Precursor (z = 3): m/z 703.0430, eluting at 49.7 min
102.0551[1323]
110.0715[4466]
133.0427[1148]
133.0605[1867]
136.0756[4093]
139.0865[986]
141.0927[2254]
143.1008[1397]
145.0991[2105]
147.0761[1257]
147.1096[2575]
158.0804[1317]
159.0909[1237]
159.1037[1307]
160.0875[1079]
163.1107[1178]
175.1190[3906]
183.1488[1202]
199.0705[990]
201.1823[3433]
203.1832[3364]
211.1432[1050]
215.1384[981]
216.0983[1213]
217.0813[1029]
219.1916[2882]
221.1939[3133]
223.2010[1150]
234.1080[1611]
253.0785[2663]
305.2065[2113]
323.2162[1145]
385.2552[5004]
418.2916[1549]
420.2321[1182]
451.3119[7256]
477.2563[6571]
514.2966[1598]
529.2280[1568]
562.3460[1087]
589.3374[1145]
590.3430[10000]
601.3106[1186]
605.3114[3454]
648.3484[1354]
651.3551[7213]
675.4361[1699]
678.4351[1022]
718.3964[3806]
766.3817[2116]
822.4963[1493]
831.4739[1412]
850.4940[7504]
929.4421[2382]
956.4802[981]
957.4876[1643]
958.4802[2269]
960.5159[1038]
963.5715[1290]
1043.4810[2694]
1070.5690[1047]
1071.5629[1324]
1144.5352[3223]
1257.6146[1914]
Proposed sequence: [+304.2054]-GDLLFLTNYDHEPIR
Certainty: near certain
Runners-up: none close
Calculated mass: 2106.1053 Da
Error: +0.9 ppm
Explained intensity: 50%
Bond coverage: 11 of 14
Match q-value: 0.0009
From protein: Signal peptidase complex catalytic subunit SEC11 (C7M84_004526, A0A423UAZ2)
Residues: 64-78
Taxon: Penaeus vannamei
Order not shown by the fragments: G1-D2, L4-F5, P13-I14
Fragment assignments:
  102.0551 E immonium
  110.0715 H immonium
  136.0756 Y immonium
  175.1190 y(1)
  183.1488 internal-PI-CO
  211.1432 internal-PI
  215.1384 internal-LT
  216.0983 internal-TN
  385.2552 y(3)
  477.2563 b(2)
  514.2966 y(4)
  562.3460 a(3)
  590.3430 b(3)
  651.3551 y(5)
  766.3817 y(6)
  822.4963 a(5)
  850.4940 b(5)
  929.4421 y(7)
  958.4802 b(14)-NH3++
  963.5715 b(6)
  1043.4810 y(8)
  1144.5352 y(9)
  1257.6146 y(10)

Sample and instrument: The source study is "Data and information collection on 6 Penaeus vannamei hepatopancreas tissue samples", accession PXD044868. Source organism: Penaeus vannamei. Recorded for this sample: material: hepatopancreas; treatment: white spot syndrome virus infection; time: 12 h post infection. The peptides result from digestion with trypsin. Mass spectrometer used: Q Exactive HF.